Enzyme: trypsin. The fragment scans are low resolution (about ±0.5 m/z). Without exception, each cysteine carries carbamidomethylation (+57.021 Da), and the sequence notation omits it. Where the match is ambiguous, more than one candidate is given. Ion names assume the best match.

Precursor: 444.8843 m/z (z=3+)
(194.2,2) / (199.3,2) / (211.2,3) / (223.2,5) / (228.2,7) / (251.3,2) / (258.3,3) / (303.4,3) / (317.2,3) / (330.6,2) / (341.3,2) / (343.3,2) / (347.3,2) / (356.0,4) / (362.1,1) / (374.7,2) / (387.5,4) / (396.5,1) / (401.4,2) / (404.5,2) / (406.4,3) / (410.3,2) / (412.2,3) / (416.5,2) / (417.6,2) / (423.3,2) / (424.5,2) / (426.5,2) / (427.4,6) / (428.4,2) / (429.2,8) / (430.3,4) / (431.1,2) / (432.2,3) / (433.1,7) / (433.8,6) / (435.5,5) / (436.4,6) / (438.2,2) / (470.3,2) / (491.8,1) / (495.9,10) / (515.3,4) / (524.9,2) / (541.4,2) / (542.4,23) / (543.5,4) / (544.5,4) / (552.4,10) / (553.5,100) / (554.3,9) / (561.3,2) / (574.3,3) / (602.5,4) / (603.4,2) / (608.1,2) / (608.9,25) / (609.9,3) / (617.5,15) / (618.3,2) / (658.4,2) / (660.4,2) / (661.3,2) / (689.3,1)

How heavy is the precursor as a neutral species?
1331.631 Da, i.e. (m/z − 1.00728) × 3.

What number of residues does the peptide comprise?
Residue count: 11.

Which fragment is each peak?
228.2 b2
317.2 y5^2
374.7 y6^2
495.9 y8^2
553.5 y9^2
617.5 y10^2

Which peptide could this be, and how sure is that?
- VQDLEDNDKTR (0.98)